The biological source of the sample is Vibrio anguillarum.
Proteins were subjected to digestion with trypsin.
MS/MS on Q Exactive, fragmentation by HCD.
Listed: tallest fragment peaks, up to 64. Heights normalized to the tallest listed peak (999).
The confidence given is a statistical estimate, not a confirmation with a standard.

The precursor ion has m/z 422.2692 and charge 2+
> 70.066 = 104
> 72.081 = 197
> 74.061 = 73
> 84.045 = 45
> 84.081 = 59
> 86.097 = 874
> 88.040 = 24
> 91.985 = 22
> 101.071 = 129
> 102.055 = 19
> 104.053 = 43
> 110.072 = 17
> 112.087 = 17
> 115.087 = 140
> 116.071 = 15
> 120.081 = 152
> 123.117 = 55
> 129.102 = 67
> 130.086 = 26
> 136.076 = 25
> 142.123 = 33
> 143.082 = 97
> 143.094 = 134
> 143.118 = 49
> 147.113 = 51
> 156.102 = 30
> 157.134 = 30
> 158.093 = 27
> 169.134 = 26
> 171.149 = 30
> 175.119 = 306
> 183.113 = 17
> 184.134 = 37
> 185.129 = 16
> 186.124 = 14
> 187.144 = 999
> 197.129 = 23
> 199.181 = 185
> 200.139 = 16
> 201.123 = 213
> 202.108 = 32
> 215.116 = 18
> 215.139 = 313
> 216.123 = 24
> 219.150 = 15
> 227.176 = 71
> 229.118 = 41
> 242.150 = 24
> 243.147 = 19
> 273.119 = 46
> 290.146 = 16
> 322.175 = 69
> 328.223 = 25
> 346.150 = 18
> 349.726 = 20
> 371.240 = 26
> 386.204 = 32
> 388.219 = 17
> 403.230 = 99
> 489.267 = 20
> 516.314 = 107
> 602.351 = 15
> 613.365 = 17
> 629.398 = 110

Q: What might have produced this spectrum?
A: TLLIIDR
Match probability: 0.99

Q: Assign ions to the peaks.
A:
74.061 a1+
86.097 immonium L/I
88.040 immonium D
112.087 immonium R-NH3
158.093 y1-NH3+
175.119 y1+
187.144 a2+
197.129 b2-H2O+
199.181 LL-CO internal
201.123 ID-CO internal
215.139 b2+
227.176 LL internal
229.118 ID internal
273.119 y2-NH3+
290.146 y2+
328.223 b3+
386.204 y3-NH3+
403.230 y3+
516.314 y4+
629.398 y5+

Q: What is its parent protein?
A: Siderophore ABC transporter substrate-binding protein (DYL72_17805, A0A289GGL8), residues 238 to 244; number of other genes with the same peptide: 4.

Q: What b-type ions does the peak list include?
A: b2 and b3.

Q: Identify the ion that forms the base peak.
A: m/z 187.144 is identified as a2+, representing the first 2 residues (TL), charge 1+, minus CO.

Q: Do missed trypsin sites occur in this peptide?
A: None were missed.